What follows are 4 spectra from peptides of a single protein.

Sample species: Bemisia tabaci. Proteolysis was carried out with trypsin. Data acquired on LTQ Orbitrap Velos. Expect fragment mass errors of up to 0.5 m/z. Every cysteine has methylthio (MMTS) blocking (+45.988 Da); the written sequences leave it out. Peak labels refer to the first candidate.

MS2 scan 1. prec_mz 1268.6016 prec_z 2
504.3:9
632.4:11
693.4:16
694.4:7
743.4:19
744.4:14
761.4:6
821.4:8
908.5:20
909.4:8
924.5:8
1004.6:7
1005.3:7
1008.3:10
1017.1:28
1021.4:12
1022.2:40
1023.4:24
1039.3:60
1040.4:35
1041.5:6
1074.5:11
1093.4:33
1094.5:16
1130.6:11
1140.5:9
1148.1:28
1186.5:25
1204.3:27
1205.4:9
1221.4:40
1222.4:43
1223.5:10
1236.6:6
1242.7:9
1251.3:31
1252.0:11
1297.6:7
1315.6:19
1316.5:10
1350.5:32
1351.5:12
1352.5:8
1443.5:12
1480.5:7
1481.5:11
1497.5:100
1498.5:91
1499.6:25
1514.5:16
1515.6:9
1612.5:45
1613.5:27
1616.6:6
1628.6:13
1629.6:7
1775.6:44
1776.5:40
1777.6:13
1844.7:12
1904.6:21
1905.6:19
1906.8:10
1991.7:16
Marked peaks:
693.4	y5+
821.4	y6+ +Q
908.5	y7+ +S
1022.2	y8+ +N
1093.4	y9+ +A
1221.4	y10+ +Q
1350.5	y11+ +E
1497.5	y12+ +F
1612.5	y13+ +D
1775.6	y14+ +Y
1904.6	y15+ +E
1017.1	y16++ +K
1074.5	y17++ +D
1148.1	y18++ +F
504.3	b4+
632.4	b5+ +K
761.4	b6+ +E
924.5	b7+ +Y
1039.3	b8+ +D
1186.5	b9+ +F
1315.6	b10+ +E
1443.5	b11+ +Q
1514.5	b12+ +A
1628.6	b13+ +N
1004.6	y8-H2O+
1480.5	y12-NH3+
743.4	b6-H2O+
1021.4	b8-H2O+
1297.6	b10-H2O+
694.4	y5+ iso1
909.4	y7+ iso1
1023.4	y8+ iso1
1040.4	b8+ iso1
1094.5	y9+ iso1
1316.5	b10+ iso1
1351.5	y11+ iso1
1498.5	y12+ iso1
1515.6	b12+ iso1
1613.5	y13+ iso1
1629.6	b13+ iso1
1776.5	y14+ iso1
1905.6	y15+ iso1
Peptide candidates:
  IKFDKEYDFEQANSQFEELR [99%]

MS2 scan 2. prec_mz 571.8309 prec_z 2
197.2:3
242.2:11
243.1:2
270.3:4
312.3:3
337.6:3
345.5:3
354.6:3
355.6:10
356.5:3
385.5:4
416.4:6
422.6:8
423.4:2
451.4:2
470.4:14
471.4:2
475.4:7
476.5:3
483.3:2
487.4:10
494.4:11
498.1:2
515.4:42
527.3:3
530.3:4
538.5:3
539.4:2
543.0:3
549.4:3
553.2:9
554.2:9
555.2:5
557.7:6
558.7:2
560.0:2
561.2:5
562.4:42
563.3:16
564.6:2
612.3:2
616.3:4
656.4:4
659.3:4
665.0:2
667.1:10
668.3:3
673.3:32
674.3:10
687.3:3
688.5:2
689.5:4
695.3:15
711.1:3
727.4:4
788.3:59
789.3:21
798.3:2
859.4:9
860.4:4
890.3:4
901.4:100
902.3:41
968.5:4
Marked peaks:
416.4	y4+
487.4	y5+ +A
616.3	y6+ +E
673.3	y7+ +G
788.3	y8+ +D
901.4	y9+ +I
515.4	y10++ +K
242.2	b2+ +IK
470.4	b4+ +ID
527.3	b5+ +G
727.4	b7+ +EA
968.5	b10+ +AAV
562.4	precursor-H2O++
471.4	b4+ iso1
674.3	y7+ iso1
789.3	y8+ iso1
902.3	y9+ iso1
Peptide candidates:
  IKIDGEAAAVR [99%]

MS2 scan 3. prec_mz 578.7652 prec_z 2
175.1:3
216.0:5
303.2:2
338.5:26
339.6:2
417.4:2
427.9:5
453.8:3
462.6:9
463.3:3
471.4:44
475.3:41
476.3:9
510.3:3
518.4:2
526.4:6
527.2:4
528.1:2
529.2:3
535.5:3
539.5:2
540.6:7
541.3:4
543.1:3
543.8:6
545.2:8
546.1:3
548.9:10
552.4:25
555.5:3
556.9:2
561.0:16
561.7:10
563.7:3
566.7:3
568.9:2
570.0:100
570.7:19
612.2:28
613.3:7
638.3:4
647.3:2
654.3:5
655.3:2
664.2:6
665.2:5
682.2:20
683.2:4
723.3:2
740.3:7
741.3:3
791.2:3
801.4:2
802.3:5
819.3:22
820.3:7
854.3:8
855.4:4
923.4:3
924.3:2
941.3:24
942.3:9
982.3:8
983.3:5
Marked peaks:
175.1	y1+ +R
475.3	y3+ +HY
612.2	y4+ +H
740.3	y5+ +Q
854.3	y6+ +N
941.3	y7+ +S
471.4	y7++
216.0	b2+ +SQ
545.2	b5+ +SNQ
682.2	b6+ +H
819.3	b7+ +H
982.3	b8+ +Y
723.3	y5-NH3+
923.4	y7-H2O+
527.2	b5-H2O+
664.2	b6-H2O+
801.4	b7-H2O+
802.3	b7-NH3+
570.0	precursor-H2O++
570.7	precursor-NH3++
476.3	y3+ iso1
546.1	b5+ iso1
613.3	y4+ iso1
683.2	b6+ iso1
741.3	y5+ iso1
820.3	b7+ iso1
855.4	y6+ iso1
942.3	y7+ iso1
983.3	b8+ iso1
Peptide candidates:
  SQSNQHHYR [99%]

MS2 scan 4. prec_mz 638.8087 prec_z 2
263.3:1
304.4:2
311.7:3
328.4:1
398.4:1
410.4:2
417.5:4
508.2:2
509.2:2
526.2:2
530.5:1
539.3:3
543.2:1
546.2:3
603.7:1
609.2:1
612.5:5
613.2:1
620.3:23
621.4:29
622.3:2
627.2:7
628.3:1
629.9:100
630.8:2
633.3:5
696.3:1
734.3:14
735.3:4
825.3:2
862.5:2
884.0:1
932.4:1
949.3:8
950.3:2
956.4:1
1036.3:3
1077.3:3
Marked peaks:
546.2	y4+
633.3	y5+ +S
734.3	y6+ +T
862.5	y7+ +Q
949.3	y8+ +S
1077.3	y9+ +Q
539.3	y9++
543.2	b5+
526.2	b5-NH3+
627.2	b6-NH3+
629.9	precursor-H2O++
628.3	b6-NH3+ iso1
735.3	y6+ iso1
950.3	y8+ iso1
Peptide candidates:
  QAQSQTSELER [99%]

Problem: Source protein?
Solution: Uncharacterized protein (BEMITA_LOCUS430, A0A9P0G1D4).

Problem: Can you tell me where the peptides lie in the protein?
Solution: QAQSQTSELER (142-152), SQSNQHHYR (225-233), IKFDKEYDFEQANSQFEELR (347-366), IKIDGEAAAVR (372-382).

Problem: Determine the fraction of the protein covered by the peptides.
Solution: Out of 540 residues, 51; that is 9%.